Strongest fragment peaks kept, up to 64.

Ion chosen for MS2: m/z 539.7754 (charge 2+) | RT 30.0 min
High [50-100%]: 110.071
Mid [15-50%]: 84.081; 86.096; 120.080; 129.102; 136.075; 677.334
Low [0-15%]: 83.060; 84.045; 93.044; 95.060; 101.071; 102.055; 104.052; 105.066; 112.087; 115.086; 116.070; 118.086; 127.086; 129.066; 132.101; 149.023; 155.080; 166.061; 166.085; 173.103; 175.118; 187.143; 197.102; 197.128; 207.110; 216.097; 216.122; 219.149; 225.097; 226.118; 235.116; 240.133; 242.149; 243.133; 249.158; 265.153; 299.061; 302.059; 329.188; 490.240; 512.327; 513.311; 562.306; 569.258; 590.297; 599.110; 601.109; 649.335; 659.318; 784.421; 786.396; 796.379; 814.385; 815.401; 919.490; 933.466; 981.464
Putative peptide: RYGNVSHFV [highly likely]
Modifications: none | Precursor error: +0.6 ppm | Backbone bonds with an ion: 4 of 8 | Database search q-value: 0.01 | Observed mass: 1077.536 Da | Order not shown by the fragments: R1-V5
Labelled peaks: immonium H 110.07, immonium R-NH3 112.09, y1 118.09, immonium F 120.08, immonium Y 136.08, int(SH-CO) 197.10, int(SH) 225.10, y2 265.15, a5 562.31, b5 590.30, a6 649.34, b6-H2O 659.32, b6 677.33, a7 786.40, b7-H2O 796.38, b7 814.39

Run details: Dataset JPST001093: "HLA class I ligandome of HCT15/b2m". The sample was prepared from Homo sapiens. HLA class I complexes immunoprecipitated from cells with W6/32 antibody; bound peptides eluted and analysed by LC-MS/MS on a Q Exactive. No enzymatic digestion preceded the measurement of these peptides. Mass spectrometer used: Q Exactive.